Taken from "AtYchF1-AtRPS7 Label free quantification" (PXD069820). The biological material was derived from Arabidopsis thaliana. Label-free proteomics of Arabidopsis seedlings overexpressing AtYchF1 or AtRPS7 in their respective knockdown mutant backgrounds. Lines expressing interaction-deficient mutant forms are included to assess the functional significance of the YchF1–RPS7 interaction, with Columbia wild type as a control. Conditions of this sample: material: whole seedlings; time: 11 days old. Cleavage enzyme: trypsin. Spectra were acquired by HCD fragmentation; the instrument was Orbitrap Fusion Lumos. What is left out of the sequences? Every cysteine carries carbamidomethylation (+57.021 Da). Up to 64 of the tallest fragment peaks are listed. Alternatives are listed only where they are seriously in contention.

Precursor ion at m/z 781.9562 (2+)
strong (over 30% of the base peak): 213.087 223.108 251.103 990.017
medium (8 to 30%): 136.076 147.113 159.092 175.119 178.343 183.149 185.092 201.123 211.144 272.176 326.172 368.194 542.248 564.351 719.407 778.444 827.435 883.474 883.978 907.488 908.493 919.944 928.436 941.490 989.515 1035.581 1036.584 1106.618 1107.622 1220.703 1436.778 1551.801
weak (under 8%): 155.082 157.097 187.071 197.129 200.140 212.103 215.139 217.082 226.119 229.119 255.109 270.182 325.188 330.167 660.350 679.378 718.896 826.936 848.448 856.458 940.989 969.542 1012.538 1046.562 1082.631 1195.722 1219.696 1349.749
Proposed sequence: (+43.01)-NPILLLHPLGGFTK - doubtful
Ions assigned: y1 147.113; b2 255.109; b3 368.194; y7 719.407; y8 856.458; y9 969.542; y10 1082.631; y11 1195.722